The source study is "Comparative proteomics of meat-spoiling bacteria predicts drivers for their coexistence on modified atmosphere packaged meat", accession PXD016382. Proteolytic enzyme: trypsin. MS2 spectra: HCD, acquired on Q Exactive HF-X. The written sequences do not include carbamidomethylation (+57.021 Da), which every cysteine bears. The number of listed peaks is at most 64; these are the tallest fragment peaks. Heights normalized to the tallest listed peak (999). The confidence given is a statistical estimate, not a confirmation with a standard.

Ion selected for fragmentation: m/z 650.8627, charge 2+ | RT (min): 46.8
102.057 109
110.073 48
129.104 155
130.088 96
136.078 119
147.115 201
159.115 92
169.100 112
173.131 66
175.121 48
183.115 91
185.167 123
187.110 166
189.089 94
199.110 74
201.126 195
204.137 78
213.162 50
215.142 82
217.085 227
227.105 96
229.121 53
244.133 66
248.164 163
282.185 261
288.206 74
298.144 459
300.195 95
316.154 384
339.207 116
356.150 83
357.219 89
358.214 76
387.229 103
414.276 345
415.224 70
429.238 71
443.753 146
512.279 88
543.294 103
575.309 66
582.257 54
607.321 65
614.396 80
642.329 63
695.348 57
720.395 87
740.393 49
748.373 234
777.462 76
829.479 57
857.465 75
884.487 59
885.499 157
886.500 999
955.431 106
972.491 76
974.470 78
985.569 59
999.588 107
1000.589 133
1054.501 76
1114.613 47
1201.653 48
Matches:
* VSEVPTIAEIDK (prob. 0.99)
Formula: C57H97N13O21; Error: +14.3 ppm; Bonds covered: 7 of 11; From protein: tRNA pseudouridine synthase B (truB, A0AAW9K0R4); Observed mass: 1299.711 Da; Order not shown by the fragments: T6-I7, A8-D11
Peak labels:
y1 147.115
y5 575.309
y8 886.500
y8++ 443.753
y9 985.569
y10 1114.613
y11 1201.653
b2 187.110
b3 316.154
b4 415.224
b5 512.279
y1-H2O 129.104
y1-NH3 130.088
y2-H2O 244.133
y3-H2O 357.219
b2-H2O 169.100
b3-H2O 298.144
a2 159.115
a4 387.229
SE-CO internal 189.089
PT internal 199.110
EV-CO internal 201.126
TI internal 215.142
SE internal 217.085
EV internal 229.121
imm. E 102.057
Another precursor seems to contribute: SFREEVPEEAYTVPLGK (3+), giving y2 204.137, y4 414.276, y6 614.396, b6 748.373, y7 777.462, b8 974.470